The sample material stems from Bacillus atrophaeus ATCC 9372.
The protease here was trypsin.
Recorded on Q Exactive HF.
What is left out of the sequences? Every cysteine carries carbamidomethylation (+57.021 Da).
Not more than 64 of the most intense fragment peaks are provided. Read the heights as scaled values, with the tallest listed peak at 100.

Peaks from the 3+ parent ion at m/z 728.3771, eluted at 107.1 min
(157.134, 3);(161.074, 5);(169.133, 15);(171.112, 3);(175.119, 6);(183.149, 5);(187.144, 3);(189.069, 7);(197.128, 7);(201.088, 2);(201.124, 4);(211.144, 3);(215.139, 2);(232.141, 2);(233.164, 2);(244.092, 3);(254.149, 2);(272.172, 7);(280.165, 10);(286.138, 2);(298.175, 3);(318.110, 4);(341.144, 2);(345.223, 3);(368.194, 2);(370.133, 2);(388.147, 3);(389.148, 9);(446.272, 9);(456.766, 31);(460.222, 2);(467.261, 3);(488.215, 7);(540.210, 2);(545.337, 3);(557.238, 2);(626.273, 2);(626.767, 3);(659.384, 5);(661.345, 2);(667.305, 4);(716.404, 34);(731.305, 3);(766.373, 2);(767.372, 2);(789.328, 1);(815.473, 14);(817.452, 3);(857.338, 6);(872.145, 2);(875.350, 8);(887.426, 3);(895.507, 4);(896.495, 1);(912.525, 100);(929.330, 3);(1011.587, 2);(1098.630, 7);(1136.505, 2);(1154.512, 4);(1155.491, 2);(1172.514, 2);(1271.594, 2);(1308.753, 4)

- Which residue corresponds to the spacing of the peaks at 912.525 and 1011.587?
  Taking the difference yields 99.062, in agreement with valine (V), residue mass 99.068.

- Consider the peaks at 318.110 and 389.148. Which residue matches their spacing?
  Here the gap is 71.038, a match for alanine (A) with its residue mass of 71.037.

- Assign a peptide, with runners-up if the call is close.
  GMEAVDQGSPISVPVGNVTLGR
How sure: 0.99

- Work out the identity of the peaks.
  [(912.525, "y9"), (716.404, "y7"), (456.766, "y9++"), (169.133, "internal VP-CO"), (815.473, "y8"), (280.165, "internal SPI-H2O"), (446.272, "y4"), (389.148, "b4"), (875.350, "b9"), (1098.630, "y11"), (488.215, "b5"), (189.069, "b2"), (197.128, "internal VP"), (175.119, "y1"), (857.338, "b9-H2O"), (161.074, "a2"), (183.149, "internal PI-CO"), (659.384, "y6"), (201.124, "internal IS"), (895.507, "y9-NH3"), (1154.512, "b12-H2O"), (318.110, "b3"), (1308.753, "y13"), (545.337, "y5"), (298.175, "internal SPI"), (211.144, "internal PI"), (171.112, "internal AV"), (467.261, "internal PVGNV"), (244.092, "internal DQ"), (731.305, "b7"), (388.147, "internal DQGS"), (345.223, "y3"), (187.144, "internal TL-CO"), (1155.491, "b12-NH3"), (254.149, "internal PVG"), (460.222, "a5"), (286.138, "internal AVD"), (232.141, "y2"), (1172.514, "b12"), (215.139, "internal TL"), (1011.587, "y10"), (1271.594, "b13"), (201.088, "internal EA"), (368.194, "internal PVGN")]

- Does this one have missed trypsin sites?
  None.